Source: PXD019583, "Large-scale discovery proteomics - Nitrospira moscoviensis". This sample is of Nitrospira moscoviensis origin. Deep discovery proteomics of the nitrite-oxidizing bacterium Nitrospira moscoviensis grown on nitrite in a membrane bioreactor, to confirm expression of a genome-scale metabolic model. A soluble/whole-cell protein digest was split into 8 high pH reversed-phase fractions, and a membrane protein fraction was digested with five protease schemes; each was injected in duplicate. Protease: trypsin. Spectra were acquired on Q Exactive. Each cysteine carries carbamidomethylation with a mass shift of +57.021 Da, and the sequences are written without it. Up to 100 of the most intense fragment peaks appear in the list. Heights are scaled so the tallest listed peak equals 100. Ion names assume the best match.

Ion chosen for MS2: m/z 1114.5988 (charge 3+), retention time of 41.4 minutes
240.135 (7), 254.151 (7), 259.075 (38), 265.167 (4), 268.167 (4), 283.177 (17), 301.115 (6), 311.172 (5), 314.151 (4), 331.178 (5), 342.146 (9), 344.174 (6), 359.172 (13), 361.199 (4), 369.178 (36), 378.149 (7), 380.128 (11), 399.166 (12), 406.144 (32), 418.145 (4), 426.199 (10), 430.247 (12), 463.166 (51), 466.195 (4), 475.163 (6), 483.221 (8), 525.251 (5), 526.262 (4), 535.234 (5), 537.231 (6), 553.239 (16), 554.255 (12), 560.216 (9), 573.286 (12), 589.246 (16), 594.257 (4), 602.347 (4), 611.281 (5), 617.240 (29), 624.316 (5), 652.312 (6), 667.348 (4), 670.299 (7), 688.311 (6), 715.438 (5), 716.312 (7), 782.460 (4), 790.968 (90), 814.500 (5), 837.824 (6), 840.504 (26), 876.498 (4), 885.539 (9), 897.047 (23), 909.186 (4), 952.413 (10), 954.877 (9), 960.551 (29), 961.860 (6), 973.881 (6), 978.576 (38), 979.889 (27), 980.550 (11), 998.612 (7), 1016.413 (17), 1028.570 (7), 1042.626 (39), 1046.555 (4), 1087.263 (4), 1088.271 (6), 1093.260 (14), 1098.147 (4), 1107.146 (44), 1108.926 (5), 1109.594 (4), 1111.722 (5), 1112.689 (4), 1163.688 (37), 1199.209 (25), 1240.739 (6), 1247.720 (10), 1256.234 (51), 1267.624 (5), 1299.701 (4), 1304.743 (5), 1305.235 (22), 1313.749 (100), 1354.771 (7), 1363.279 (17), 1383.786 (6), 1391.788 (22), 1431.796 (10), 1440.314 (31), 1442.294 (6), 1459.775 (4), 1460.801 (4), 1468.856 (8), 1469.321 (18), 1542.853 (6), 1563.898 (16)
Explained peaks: y2 at 361.199, y4 at 602.347, y6 at 814.500, y7 at 885.539, y8 at 998.612, y10 at 1240.739, y13++ at 790.968, y14++ at 840.504, y15++ at 897.047, y16++ at 978.576, y17++ at 1042.626, y18++ at 1107.146, y19++ at 1163.688, y20++ at 1199.209, y21++ at 1256.234, y22++ at 1313.749, y23++ at 1363.279, y24++ at 1391.788, y25++ at 1440.314, y27+++ at 1028.570, b2 at 259.075, b3 at 406.144, b4 at 463.166, b5 at 560.216, b6 at 617.240, b7 at 716.312, b10 at 1016.413, y2-NH3 at 344.174, y13-NH3 at 1563.898, y13-NH3++ at 782.460, y18-H2O++ at 1098.147, y21-NH3++ at 1247.720, y22-H2O++ at 1304.743, y22-NH3++ at 1305.235, y23-NH3++ at 1354.771, y25-NH3++ at 1431.796, b3-CH4SO at 342.146, b4-CH4SO at 399.166, b6-CH4SO at 553.239, b7-CH4SO at 652.312, b10-CH4SO at 952.413, a3 at 378.149, a6 at 589.246, a7 at 688.311, precursor-CH4SO+++ at 1093.260, precursor-NH3+++ at 1108.926, int. PGV at 254.151, int. DNA at 301.115, int. GPGV at 311.172, int. FGPG at 359.172, int. PGVD at 369.178, int. PGVDN at 483.221, int. PGVDNA at 554.255
Ranking:
#1 [-17.0265]-QM[+15.9949]FGPGVDNAIEKYLVPSRELLAVLQLWR | 99%
Error: +3.1 ppm
Explained intensity: 76%
Bonds covered: 21 of 28
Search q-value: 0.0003
Measured neutral mass: 3340.775 Da
Order not fixed by the main ion series: Q1-M2, P17-R19, E20-L21, V24-L25, Q26-L27, W28-R29